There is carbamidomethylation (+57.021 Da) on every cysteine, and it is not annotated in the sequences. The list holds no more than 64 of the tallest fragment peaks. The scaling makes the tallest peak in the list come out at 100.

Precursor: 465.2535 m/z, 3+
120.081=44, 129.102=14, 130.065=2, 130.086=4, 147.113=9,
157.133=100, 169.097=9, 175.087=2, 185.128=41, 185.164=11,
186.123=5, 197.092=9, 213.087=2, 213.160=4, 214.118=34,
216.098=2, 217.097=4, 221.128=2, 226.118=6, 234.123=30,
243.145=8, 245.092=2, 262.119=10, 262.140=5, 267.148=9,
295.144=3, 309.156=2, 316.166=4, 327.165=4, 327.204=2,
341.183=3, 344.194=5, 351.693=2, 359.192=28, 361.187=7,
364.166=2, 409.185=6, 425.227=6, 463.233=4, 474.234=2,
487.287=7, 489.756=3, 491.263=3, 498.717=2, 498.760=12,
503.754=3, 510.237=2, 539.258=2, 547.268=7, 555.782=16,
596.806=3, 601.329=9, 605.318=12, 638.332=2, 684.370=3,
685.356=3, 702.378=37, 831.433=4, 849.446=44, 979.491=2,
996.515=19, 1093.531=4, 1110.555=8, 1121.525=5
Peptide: ALVNFFTNKPDK (firm, 99%)
Chemical formula: C65H100N16O18 | Cleavages seen: 10 of 11 | Observed mass: 1392.739 Da | Order not fixed by the main ion series: A1-L2
Fragment matches: 147.113 y1 | 262.140 y2 | 359.192 y3 | 487.287 y4 | 601.329 y5 | 702.378 y6 | 351.693 y6^2 | 849.446 y7 | 425.227 y7^2 | 996.515 y8 | 498.760 y8^2 | 1110.555 y9 | 555.782 y9^2 | 605.318 y10^2 | 185.128 b2 | 129.102 y1-H2O | 130.086 y1-NH3 | 341.183 y3-H2O | 684.370 y6-H2O | 685.356 y6-NH3 | 831.433 y7-H2O | 979.491 y8-NH3 | 489.756 y8-H2O^2 | 1093.531 y9-NH3 | 547.268 y9-NH3^2 | 596.806 y10-NH3^2 | 157.133 a2 | 185.164 int. LV-CO | 186.123 int. VN-CO | 213.087 int. PD | 213.160 int. LV | 214.118 int. VN | 216.098 int. TN | 234.123 int. NF-CO | 243.145 int. NK | 262.119 int. NF | 267.148 int. FF-CO | 295.144 int. FF | 327.204 int. LVN | 344.194 int. TNK | 361.187 int. VNF | 409.185 int. NFF | 491.263 int. FTNK | 510.237 int. NFFT | 120.081 immonium F

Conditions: Peptides were generated by digestion with trypsin. Data were collected with HCD fragmentation on Orbitrap Exploris 480.